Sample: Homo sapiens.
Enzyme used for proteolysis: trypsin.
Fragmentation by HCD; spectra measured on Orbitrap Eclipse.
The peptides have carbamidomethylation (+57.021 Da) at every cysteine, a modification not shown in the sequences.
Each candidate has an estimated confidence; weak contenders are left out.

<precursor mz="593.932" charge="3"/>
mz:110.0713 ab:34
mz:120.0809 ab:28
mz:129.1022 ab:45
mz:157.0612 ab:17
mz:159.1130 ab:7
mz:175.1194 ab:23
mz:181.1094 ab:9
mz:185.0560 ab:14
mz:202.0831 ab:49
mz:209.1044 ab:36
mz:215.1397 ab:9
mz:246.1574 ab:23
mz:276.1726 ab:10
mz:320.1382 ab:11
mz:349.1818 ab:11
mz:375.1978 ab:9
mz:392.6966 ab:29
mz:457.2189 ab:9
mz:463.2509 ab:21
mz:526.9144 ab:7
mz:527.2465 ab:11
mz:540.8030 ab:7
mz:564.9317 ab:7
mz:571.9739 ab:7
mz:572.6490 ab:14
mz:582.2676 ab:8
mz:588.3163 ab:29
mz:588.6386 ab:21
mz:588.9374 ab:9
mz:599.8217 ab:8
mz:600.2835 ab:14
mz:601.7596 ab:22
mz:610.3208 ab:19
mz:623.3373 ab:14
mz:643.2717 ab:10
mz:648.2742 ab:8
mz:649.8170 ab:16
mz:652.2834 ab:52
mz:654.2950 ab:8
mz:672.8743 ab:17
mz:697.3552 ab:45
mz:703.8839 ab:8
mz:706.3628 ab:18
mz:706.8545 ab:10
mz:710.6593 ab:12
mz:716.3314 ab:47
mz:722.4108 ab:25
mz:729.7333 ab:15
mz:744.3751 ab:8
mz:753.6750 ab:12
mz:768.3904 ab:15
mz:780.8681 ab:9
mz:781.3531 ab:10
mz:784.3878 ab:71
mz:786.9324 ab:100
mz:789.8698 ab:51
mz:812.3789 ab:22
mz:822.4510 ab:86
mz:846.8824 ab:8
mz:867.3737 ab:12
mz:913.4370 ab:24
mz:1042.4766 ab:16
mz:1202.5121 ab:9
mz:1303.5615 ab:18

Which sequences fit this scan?
SNFKTCEESSFCKR - 99%

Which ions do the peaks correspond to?
y1 175.12, y3 463.25, y4 610.32, y5 697.36, y5^2 349.18, y6 784.39, y6^2 392.70, y7 913.44, y7^2 457.22, y8 1042.48, y9 1202.51, y9^2 601.76, y10 1303.56, y10^2 652.28, y11^2 716.33, y12^2 789.87, y12^3 526.91, y13^2 846.88, y13^3 564.93, b2 202.08, b7 867.37, y10-H2O^2 643.27, y12-H2O^2 780.87, y12-NH3^2 781.35, b2-NH3 185.06, FK internal 276.17, Imm-F 120.08, y12^3 M+1 527.25